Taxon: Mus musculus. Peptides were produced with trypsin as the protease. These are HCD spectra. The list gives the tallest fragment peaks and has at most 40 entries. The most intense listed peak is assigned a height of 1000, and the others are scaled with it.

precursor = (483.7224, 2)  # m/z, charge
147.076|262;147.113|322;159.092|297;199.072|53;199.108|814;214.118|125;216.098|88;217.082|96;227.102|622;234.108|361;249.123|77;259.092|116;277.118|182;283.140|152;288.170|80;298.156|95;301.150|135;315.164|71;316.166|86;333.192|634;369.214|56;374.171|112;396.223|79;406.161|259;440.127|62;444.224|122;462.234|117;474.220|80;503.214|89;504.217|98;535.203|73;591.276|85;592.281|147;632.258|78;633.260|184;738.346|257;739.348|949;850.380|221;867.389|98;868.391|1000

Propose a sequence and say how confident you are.
#1 VNSILGC[Methylthio]SQ: 0.99

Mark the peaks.
y1 +Q 147.08, y2 +S 234.11, y4 +GC[Methylthio] 440.13, b2 +VN 214.12, b3 +S 301.15, y2-H2O 216.10, y2-NH3 217.08, y5-H2O 535.20, b3-H2O 283.14, b4-H2O 396.22

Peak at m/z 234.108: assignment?
The signal at m/z 234.108 is annotated y2: the last 2 residues (SQ), charge 1+.

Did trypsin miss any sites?
No.